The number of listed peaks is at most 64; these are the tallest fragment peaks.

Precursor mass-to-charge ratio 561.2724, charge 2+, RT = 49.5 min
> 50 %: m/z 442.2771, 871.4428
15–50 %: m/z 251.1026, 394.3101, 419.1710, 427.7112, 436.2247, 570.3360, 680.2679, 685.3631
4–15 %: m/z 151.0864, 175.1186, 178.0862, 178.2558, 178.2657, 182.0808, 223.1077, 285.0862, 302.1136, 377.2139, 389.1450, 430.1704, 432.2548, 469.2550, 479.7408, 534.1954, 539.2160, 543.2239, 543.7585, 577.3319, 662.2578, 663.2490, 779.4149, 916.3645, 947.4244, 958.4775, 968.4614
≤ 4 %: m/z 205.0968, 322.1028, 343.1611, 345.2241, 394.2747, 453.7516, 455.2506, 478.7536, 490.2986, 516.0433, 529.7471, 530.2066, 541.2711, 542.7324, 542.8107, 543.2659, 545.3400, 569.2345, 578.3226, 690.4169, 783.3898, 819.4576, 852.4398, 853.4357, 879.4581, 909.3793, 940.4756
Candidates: {"YSWDQPGLR": "very strong, 99%"}
Mods: none | Elemental formula: C51H72N14O15 | Calculated mass: 1120.5302 Da | Error: +0.1 ppm | Matched intensity: 71% | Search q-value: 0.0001 | Observed mass: 1120.530 Da | Residues the ladder does not order: G7-L8
Peaks accounted for: 442.2771 is y4 | 871.4428 is y7 | 685.3631 is y6 | 570.3360 is y5 | 436.2247 is y7++ | 680.2679 is b5 | 419.1710 is b3-H2O | 251.1026 is b2 | 427.7112 is y7-NH3++ | 223.1077 is a2 | 662.2578 is b5-H2O | 958.4775 is y8 | 534.1954 is b4-H2O | 479.7408 is y8++ | 430.1704 is internal-WDQ | 302.1136 is internal-WD | 389.1450 is internal-SWD | 175.1186 is y1 | 947.4244 is b8 | 345.2241 is y3 | 853.4357 is y7-H2O

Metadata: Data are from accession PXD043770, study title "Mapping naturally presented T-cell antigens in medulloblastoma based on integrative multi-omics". Organism of origin: Homo sapiens. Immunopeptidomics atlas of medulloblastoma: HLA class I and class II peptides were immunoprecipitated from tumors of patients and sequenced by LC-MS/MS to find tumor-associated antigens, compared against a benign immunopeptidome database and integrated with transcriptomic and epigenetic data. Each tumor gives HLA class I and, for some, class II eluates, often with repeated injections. The sample: material: brain tumor tissue; clinical group: medulloblastoma; extract: HLA class I immunoprecipitation (W6/32). The spectra come from peptides that were not subjected to protease digestion. Tandem mass spectra were obtained on Orbitrap Fusion Lumos by means of CID fragmentation.